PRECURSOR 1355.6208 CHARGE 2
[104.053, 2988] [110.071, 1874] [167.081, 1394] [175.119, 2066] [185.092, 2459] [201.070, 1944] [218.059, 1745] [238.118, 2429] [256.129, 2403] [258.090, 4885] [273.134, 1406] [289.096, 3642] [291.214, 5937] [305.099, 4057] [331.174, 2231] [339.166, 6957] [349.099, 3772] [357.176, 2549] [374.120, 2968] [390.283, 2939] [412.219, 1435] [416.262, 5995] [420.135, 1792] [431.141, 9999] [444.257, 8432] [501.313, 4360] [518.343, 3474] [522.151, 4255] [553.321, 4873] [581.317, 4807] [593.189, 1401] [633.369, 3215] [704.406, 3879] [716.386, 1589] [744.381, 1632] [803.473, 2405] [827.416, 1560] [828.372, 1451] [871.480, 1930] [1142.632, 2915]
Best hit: [+42.0106]-MMC[+57.0215]GAPSATMPATAETQEVADQVK[+144.1021], 0.90
PTMs: acetylation on the N-terminus, carbamidomethylation on C3 and an iTRAQ 4-plex tag on K24; Monoisotopic mass: 2709.2240 Da; Precursor mass error: +1.1 ppm; Share of listed intensity explained: 47%; Backbone bonds with an ion: 9 of 23; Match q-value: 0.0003; Protein's organism: Mus musculus
Identified fragments:
M immonium 104.053
int(APS-H2O) 238.118
int(APS) 256.129
int(C[+57.0215]GA) 289.096
y1 291.214
b2 305.099
int(QEV-H2O) 339.166
int(MC[+57.0215]G) 349.099
int(QEV) 357.176
y2 390.283
int(MC[+57.0215]GA) 420.135
y3-NH3 501.313
y3 518.343
b4 522.151
b5 593.189
y4 633.369
y5 704.406
y6 803.473

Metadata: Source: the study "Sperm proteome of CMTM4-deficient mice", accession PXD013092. The sample was prepared from Mus musculus. Recorded for this sample: material: sperm; itraq mix: Cmtm4 knockout and wild type. enzyme=trypsin. Source instrument: Q Exactive.